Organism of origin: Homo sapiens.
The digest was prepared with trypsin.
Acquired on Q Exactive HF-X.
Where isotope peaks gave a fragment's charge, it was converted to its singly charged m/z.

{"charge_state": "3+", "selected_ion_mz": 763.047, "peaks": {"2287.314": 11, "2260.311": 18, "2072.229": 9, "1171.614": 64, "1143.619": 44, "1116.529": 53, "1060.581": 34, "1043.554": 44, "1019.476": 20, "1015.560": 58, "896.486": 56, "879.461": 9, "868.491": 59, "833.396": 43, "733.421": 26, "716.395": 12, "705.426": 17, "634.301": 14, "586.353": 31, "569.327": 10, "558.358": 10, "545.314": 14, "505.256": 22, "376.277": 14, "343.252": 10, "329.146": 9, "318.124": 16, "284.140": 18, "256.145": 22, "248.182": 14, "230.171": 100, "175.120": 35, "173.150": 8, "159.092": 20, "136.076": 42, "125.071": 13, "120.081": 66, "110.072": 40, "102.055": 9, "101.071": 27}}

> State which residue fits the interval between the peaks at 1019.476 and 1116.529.
The distance between the peaks is 97.053, which fits the residue mass of proline (P), 97.053.

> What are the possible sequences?
* [TMT6plex]-RAEFYFQPWAQEAVC[Carbamidomethyl]R, firm, 99%

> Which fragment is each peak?
* 175.12 = y1
* 505.26 = y4
* 634.30 = y5
* 833.40 = y7
* 1019.48 = y8
* 1116.53 = y9
* 586.35 = b3
* 733.42 = b4
* 896.49 = b5
* 1043.55 = b6
* 1171.61 = b7
* 318.12 = y2-17
* 569.33 = b3-17
* 716.40 = b4-17
* 879.46 = b5-17
* 558.36 = a3
* 705.43 = a4
* 868.49 = a5
* 1015.56 = a6
* 1143.62 = a7
* 256.15 = int(PW-28)
* 284.14 = int(PW)
* 329.15 = int(AQE)
* 101.07 = Q immonium
* 102.06 = E immonium
* 120.08 = F immonium
* 136.08 = Y immonium
* 159.09 = W immonium
* 230.17 = cleaved tag

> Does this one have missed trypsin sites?
Missed after R1; count 1.

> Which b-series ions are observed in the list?
b3, b4, b5, b6 and b7.

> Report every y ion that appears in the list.
y1, y4, y5, y7, y8 and y9.